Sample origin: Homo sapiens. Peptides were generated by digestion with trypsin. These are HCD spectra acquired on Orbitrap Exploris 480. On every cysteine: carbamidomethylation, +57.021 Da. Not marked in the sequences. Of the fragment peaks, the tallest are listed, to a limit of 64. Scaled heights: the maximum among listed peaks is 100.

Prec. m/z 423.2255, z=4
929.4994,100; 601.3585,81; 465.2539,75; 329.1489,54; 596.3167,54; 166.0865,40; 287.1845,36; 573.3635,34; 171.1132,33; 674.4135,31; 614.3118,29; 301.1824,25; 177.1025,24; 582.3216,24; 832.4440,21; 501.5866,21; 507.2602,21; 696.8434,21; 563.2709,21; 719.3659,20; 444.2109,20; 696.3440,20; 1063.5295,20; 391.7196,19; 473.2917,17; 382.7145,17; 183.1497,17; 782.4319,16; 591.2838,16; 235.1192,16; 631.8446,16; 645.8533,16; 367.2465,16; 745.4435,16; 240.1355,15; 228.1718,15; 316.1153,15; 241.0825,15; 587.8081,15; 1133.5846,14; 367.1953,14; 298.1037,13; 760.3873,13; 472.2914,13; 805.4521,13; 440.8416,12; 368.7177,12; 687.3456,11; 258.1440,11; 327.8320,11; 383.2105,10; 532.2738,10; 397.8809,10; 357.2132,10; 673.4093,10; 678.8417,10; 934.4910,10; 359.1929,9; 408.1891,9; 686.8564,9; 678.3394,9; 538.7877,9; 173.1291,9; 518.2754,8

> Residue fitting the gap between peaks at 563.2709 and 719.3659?
The two peaks differ by 156.0950; this matches arginine (R), residue mass 156.1011.

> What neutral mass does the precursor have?
Applying (m/z − 1.00728) × 4 yields 1688.873 Da.

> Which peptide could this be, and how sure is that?
AVKEEGFPIRPHYF
Reliability: 99%
Other contenders: none found

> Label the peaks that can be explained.
166.0865	y1
171.1132	b2
298.1037	EEG-H2O internal
316.1153	EEG internal
329.1489	y2
357.2132	VKE internal
367.2465	PIR internal
444.2109	KEEG internal
465.2539	y7(2+)
507.2602	y12(3+)
538.7877	y8(2+)
563.2709	y4
601.3585	PIRPH internal
614.3118	b6
687.3456	y11-H2O(2+)
696.3440	y11(2+)
696.8434	y11(2+) iso1
719.3659	y5
760.3873	y12(2+)
832.4440	y6
929.4994	y7
1133.5846	y9

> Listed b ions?
b2 and b6.

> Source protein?
Leucine-rich PPR motif-containing protein, mitochondrial (LRPPRC, P42704), residues 429 to 442.